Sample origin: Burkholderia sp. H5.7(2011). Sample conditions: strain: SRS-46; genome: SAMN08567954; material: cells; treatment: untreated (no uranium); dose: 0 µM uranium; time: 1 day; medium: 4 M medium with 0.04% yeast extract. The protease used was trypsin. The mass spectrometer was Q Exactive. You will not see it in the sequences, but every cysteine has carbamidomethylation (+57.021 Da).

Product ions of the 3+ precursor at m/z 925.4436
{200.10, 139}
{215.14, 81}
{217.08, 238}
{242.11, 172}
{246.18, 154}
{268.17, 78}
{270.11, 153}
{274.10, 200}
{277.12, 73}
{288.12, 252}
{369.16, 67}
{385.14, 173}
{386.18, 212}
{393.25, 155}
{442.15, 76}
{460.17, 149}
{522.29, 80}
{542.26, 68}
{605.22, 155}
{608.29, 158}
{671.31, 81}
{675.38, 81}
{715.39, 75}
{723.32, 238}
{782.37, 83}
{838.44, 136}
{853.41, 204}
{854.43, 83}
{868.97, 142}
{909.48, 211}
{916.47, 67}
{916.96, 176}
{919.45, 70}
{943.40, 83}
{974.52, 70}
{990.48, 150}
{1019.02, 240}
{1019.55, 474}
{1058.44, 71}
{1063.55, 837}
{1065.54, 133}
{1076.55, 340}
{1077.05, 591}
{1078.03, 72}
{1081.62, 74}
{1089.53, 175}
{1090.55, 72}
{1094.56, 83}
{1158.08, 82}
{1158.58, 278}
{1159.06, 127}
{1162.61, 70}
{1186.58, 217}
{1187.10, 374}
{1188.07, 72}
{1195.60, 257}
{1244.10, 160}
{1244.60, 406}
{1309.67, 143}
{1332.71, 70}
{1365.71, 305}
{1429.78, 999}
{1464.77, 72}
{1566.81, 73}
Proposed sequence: DATDGYDGGWVAHPGLVPIAMEEFVK 0.99
Mods: none
Formula: C126H184N30O39S
Monoisotopic mass: 2773.3058 Da
Share of listed intensity explained: 60%
Bond coverage: 16 of 25
Precursor neutral mass: 2773.309 Da
Order not fixed by the main ion series: D1-T3, G8-W10, V11-A12, G15-L16, P18-I19, M21-E22, V25-K26
Peak labels:
* 217.08 = int. TD
* 246.18 = y(2)
* 268.17 = int. PGL
* 270.11 = b(3)-H2O
* 274.10 = int. TDG
* 277.12 = int. EF
* 288.12 = b(3)
* 385.14 = b(4)-H2O
* 393.25 = y(3)
* 442.15 = b(5)-H2O
* 460.17 = b(5)
* 522.29 = y(4)
* 542.26 = int. PIAME
* 605.22 = b(6)-H2O
* 715.39 = y(13)^2
* 782.37 = y(6)
* 853.41 = y(7)
* 868.97 = y(16)^2
* 919.45 = prec-H2O^3
* 1019.02 = y(19)^2
* 1063.55 = y(9)
* 1076.55 = y(20)^2
* 1077.05 = y(20)^2 iso1
* 1158.08 = y(21)^2
* 1162.61 = y(10)
* 1186.58 = y(22)^2
* 1187.10 = y(22)^2 iso1
* 1244.10 = y(23)^2
* 1244.60 = y(23)^2 iso1
* 1332.71 = y(12)
* 1429.78 = y(13)
* 1566.81 = y(14)